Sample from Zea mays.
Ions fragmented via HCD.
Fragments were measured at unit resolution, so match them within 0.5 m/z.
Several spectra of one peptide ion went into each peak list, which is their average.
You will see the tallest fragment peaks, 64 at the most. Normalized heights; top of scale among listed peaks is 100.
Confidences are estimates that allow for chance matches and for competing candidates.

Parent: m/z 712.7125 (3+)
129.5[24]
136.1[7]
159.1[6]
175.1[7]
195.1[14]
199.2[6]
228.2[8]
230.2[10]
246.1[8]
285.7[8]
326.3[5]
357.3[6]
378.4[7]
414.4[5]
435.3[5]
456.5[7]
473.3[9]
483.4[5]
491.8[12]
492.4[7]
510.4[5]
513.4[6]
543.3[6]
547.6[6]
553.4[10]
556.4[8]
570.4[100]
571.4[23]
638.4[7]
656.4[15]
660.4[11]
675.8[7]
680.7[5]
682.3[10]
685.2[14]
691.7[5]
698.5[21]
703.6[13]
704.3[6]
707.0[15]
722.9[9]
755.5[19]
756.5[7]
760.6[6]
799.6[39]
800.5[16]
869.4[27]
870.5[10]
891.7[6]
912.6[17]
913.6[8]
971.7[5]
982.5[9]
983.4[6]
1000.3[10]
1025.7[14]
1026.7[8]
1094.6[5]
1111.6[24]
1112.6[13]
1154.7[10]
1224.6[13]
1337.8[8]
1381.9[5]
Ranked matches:
  HGC[+57.0215]TSLVNLELLTKPPSNR	99%
Mods: carbamidomethylation on C3; Theoretical neutral mass: 2135.1157 Da; Matched intensity: 75%; Cleavages seen: 15 of 18; Order not shown by the fragments: T4-S5, P16-N18
Peak identities: y1 (175.1), b2 (195.1), y5^2+ (285.7), b7^2+ (378.4), b8^2+ (435.3), y4 (473.3), b9^2+ (491.8), y9^2+ (513.4), b5 (543.3), y5-NH3 (553.4), b10^2+ (556.4), y5 (570.4), y5 13C (571.4), b6-H2O (638.4), b6 (656.4), b12-H2O^2+ (660.4), y12^2+ (691.7), y6 (698.5), p-H2O^3+ (707.0), b7 (755.5), b7 13C (756.5), y7 (799.6), y7 13C (800.5), b8 (869.4), b8 13C (870.5), y16^2+ (891.7), y8 (912.6), y8 13C (913.6), y17^2+ (971.7), b9 (982.5), b9 13C (983.4), y18^2+ (1000.3), y9 (1025.7), y9 13C (1026.7), b10-NH3 (1094.6), b10 (1111.6), b10 13C (1112.6), y10 (1154.7), b11 (1224.6), b12 (1337.8), y12 (1381.9)